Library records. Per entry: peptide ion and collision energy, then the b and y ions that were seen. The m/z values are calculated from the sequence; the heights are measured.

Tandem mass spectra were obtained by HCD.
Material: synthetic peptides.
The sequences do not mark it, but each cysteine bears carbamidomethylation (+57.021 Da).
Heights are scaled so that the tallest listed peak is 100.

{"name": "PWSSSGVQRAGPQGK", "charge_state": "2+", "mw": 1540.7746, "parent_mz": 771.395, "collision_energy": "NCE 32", "x": [147.1128,204.1343,284.1393,371.1714,429.2456,486.2671,557.3042,586.3126,629.8286,698.3419,713.4053,722.8682,841.4639,985.4850,997.5538,1056.5221,1084.5858,1113.5436,1171.6178,1258.6498,1444.7291], "y": [6,9,49,15,8,9,8,6,16,4,10,31,14,9,19,7,20,11,31,100,10], "ion": ["y(1)","y(2)","b(2)","b(3)","y(4)","y(5)","y(6)","y(12)(2+)","y(13)(2+)","b(14)(2+)","y(7)","y(14)(2+)","y(8)","b(9)","y(10)","b(10)","y(11)","b(11)","y(12)","y(13)","y(14)"]}

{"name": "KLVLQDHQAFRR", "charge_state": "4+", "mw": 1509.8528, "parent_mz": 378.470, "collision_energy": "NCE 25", "x": [175.1190,239.6479,242.1863,272.1526,275.1664,291.7023,310.4949,331.2201,339.1957,341.2547,353.1811,390.8757,407.7252,417.7452,423.8985,446.2543,454.3388,461.5932,465.2386,478.2885,529.2679,549.3256,582.3973,585.8100,635.3442,697.4243], "y": [8,1,3,32,3,1,7,1,20,9,4,41,62,1,58,2,9,41,43,1,53,1,1,100,19,2], "ion": ["y(1)","y(3)(2+)","b(2)","y(6)(3+)","y(4)(2+)","b(5)(2+)","y(7)(3+)","y(2)","y(5)(2+)","b(3)","y(8)(3+)","y(9)(3+)","y(6)(2+)","b(7)(2+)","y(10)(3+)","b(11)(3+)","b(4)","y(11)(3+)","y(7)(2+)","y(3)","y(8)(2+)","y(4)","b(5)","y(9)(2+)","y(10)(2+)","b(6)"]}

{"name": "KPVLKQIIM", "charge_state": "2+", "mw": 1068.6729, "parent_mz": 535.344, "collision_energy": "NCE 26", "x": [150.0583,226.1550,263.1424,325.2234,376.2264,404.2762,438.3075,460.8182,471.2963,566.4025,632.3800,694.4610,745.4641,807.5451,844.5325,920.6292,941.5853], "y": [16,6,22,7,1,24,26,100,18,5,5,5,6,35,9,7,28], "ion": ["y(1)","b(2)","y(2)","b(3)","y(3)","b(7)(2+)","b(4)","b(8)(2+)","y(8)(2+)","b(5)","y(5)","b(6)","y(6)","b(7)","y(7)","b(8)","y(8)"]}

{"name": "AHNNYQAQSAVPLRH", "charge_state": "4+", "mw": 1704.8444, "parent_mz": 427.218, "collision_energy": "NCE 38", "x": [156.0768,209.1033,261.6610,300.6299,311.1952,312.1779,323.1462,364.6592,400.1777,425.2619,437.1891,522.3147,600.2525,621.3831,692.4202,728.3110,779.4523,799.3482,907.5108], "y": [22,48,25,3,2,6,23,1,1,12,42,100,16,11,9,4,17,2,1], "ion": ["y(1)","b(2)","y(4)(2+)","b(5)(2+)","y(5)(2+)","y(2)","b(3)","b(6)(2+)","b(7)(2+)","y(3)","b(4)","y(4)","b(5)","y(5)","y(6)","b(6)","y(7)","b(7)","y(8)"]}

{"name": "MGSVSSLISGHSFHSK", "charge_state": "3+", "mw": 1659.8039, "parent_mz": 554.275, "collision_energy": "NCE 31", "x": [147.1128,234.1448,276.1013,371.2037,371.6852,375.1697,400.1959,443.7119,500.2540,518.2722,556.7960,600.3120,605.3042,643.8280,662.3178,693.3622,742.3631,775.4019,799.3846,886.4166,999.5007,1199.6167,1286.6488], "y": [19,27,22,11,10,19,4,22,20,9,14,25,25,100,15,15,18,4,26,85,28,5,11], "ion": ["y(1)","y(2)","b(3)","y(3)","y(6)(2+)","b(4)","y(7)(2+)","y(8)(2+)","y(9)(2+)","y(4)","y(10)(2+)","y(11)(2+)","y(5)","y(12)(2+)","b(7)","y(13)(2+)","y(6)","b(8)","y(7)","y(8)","y(9)","y(11)","y(12)"]}

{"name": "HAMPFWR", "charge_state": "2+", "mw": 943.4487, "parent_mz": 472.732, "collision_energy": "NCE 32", "x": [175.1190,209.1033,303.1634,340.1438,361.1983,508.2667,584.2650,605.3195,736.3599,807.3970], "y": [22,88,1,12,4,2,5,75,92,100], "ion": ["y(1)","b(2)","y(4)(2+)","b(3)","y(2)","y(3)","b(5)","y(4)","y(5)","y(6)"]}

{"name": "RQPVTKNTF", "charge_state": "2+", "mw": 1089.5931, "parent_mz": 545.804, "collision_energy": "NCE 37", "x": [166.0863,267.1339,285.1670,355.7190,412.7405,463.2643,481.2881,582.3358,710.4308,824.4737], "y": [45,32,41,11,47,18,58,86,100,42], "ion": ["y(1)","y(2)","b(2)","b(6)(2+)","b(7)(2+)","b(8)(2+)","b(4)","b(5)","b(6)","b(7)"]}

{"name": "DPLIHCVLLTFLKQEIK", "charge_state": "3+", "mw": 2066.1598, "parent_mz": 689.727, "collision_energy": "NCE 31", "x": [147.1128,213.0870,260.1969,326.1711,368.6760,379.7422,389.2395,418.2102,439.2551,453.2764,474.7522,503.8002,517.2980,531.2943,560.3422,576.3140,581.8181,645.3930,666.4185,711.8943,736.3447,746.4338,758.4771,814.9633,835.4131,871.5053,904.4924,905.5455,928.0473,948.4971,1006.5931,1061.5812,1119.6772,1162.6289,1232.7612,1331.8297,1491.8604], "y": [26,14,35,53,3,2,4,7,12,10,14,18,14,6,8,6,7,28,4,3,4,22,25,100,18,36,19,32,12,29,29,10,16,5,6,4,4], "ion": ["y(1)","b(2)","y(2)","b(3)","b(6)(2+)","y(6)(2+)","y(3)","b(7)(2+)","b(4)","y(7)(2+)","b(8)(2+)","y(8)(2+)","y(4)","b(9)(2+)","y(9)(2+)","b(5)","b(10)(2+)","y(5)","y(11)(2+)","b(12)(2+)","b(6)","y(12)(2+)","y(6)","y(13)(2+)","b(7)","y(14)(2+)","b(15)(2+)","y(7)","y(15)(2+)","b(8)","y(8)","b(9)","y(9)","b(10)","y(10)","y(11)","y(12)"]}

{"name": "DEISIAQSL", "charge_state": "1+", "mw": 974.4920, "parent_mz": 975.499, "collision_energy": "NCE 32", "x": [132.1019,245.0768,347.1925,358.1609,418.2296,445.1929,558.2770,629.3141], "y": [9,100,10,55,7,71,6,18], "ion": ["y(1)","b(2)","y(3)","b(3)","y(4)","b(4)","b(5)","b(6)"]}

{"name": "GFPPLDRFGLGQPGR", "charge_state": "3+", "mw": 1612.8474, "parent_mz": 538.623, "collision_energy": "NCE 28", "x": [165.1002,175.1190,205.0972,302.1499,329.1932,457.2518,494.2778,514.2732,551.7913,608.3333,627.3573,656.8597,684.3787,705.3860,831.4471], "y": [1,1,6,2,3,1,5,2,3,9,1,100,1,84,1], "ion": ["y(3)(2+)","y(1)","b(2)","b(3)","y(3)","y(4)","y(9)(2+)","y(5)","y(10)(2+)","y(11)(2+)","y(6)","y(12)(2+)","y(7)","y(13)(2+)","y(8)"]}

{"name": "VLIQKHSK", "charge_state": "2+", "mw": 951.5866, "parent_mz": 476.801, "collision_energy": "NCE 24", "x": [147.1128,213.1598,234.1448,326.2438,370.7243,371.2037,427.2664,499.2987,582.3973,627.3573,740.4413,853.5254], "y": [33,75,14,8,82,21,63,18,13,45,100,13], "ion": ["y(1)","b(2)","y(2)","b(3)","y(6)(2+)","y(3)","y(7)(2+)","y(4)","b(5)","y(5)","y(6)","y(7)"]}

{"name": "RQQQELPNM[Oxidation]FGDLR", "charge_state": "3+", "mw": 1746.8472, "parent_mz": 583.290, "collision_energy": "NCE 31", "x": [175.1190,271.1457,285.1670,288.2030,335.6670,413.2256,460.2514,483.2291,539.7711,541.2841,571.2746,607.3198,670.3267,754.3552,783.4108,868.3982,965.4509,994.5065], "y": [9,9,8,55,14,14,15,32,3,21,3,21,100,11,68,16,41,6], "ion": ["y(1)","b(4)(2+)","b(2)","y(2)","b(5)(2+)","b(3)","y(4)","y(8)(2+)","y(9)(2+)","b(4)","b(9)(2+)","y(5)","b(5)","y(6)","b(6)","y(7)","y(8)","b(8)"]}